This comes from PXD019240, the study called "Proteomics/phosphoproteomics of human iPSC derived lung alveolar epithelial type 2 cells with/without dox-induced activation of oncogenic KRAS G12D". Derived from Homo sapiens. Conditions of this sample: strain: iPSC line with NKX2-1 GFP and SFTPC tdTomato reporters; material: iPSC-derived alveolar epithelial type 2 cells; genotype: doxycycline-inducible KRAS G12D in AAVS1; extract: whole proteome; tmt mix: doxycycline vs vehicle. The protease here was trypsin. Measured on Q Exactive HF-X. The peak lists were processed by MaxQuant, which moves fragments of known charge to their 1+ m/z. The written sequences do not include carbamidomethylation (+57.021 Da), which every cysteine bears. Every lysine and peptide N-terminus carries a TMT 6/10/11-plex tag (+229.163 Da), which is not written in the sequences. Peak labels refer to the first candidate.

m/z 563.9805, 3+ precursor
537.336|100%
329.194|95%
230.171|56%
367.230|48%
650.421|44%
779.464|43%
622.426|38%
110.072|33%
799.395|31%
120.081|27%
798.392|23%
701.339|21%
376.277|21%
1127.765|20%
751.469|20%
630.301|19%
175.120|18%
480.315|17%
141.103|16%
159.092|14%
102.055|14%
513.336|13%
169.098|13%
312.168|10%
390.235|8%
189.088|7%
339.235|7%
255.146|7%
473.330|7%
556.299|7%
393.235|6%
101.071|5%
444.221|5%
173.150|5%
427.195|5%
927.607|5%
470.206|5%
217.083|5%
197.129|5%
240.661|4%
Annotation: 102.055 = E immonium | 110.072 = H immonium | 141.103 = int PA-CO | 159.092 = W immonium | 169.098 = int PA | 175.120 = y(1)+ | 230.171 = cleaved tag | 240.661 = b(2)++ | 255.146 = y(2)-NH3+ | 312.168 = y(3)-NH3+ | 329.194 = y(3)+ | 339.235 = a(1)+ | 367.230 = b(1)+ | 390.235 = b(5)++ | 427.195 = y(4)-NH3+ | 444.221 = y(4)+ | 470.206 = int PAWD | 480.315 = b(2)+ | 537.336 = b(3)+ | 622.426 = a(4)+ | 630.301 = y(5)+ | 650.421 = b(4)+ | 701.339 = y(6)+ | 751.469 = a(5)+ | 779.464 = b(5)+ | 798.392 = y(7)+
Sequence: HLGLEIPAWDGPR
Est. probability: 99%
Alternatives: none
Mods: only the fixed ones
Elemental formula: C75[13C]4H121N20[15N]O20
Monoisotopic mass: 1688.9201 Da
Precursor error: -0.3 ppm
Matched intensity: 81%
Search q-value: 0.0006
From protein: NAD-dependent protein deacylase sirtuin-6 (SIRT6, Q8N6T7)
Protein positions: 268-280
Order taken from the database: G11-P12